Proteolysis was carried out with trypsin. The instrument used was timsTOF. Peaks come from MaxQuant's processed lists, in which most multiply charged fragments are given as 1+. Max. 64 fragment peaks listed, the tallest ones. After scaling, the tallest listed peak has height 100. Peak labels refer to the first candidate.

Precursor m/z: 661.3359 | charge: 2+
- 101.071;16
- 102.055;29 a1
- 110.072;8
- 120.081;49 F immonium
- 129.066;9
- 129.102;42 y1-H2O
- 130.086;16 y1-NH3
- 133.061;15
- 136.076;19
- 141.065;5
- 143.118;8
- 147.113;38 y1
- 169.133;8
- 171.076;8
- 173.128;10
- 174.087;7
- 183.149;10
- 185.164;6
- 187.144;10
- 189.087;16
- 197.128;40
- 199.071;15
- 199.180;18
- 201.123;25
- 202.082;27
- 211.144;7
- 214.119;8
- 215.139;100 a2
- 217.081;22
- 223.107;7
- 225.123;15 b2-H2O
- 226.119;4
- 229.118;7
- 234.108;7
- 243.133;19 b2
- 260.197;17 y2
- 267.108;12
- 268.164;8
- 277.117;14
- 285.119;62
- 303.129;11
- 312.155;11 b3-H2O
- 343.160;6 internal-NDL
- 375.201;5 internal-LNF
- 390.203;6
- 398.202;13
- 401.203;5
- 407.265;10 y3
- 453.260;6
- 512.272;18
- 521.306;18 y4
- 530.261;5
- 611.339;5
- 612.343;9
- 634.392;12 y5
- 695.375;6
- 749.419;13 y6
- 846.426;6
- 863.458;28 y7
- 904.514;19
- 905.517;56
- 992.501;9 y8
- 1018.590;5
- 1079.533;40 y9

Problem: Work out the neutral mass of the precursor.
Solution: 1320.657 Da [(m/z − 1.00728) × 2].

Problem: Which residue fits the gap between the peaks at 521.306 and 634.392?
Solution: Between the peaks lies a gap of 113.086, matching leucine or isoleucine (L/I), for which the residue mass is 113.084.

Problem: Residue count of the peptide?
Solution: Number of residues: 11.

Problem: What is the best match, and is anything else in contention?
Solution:
  ELSENDLNFIK (confidence 99%)

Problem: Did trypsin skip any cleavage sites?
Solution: Zero.

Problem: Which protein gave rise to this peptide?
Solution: Elongation factor 2 (Eef2, P58252), residues 80 to 90.

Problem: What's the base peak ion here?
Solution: The ion observed at m/z 215.139 is a2. It represents the first 2 residues (EL), charge 1+, minus CO.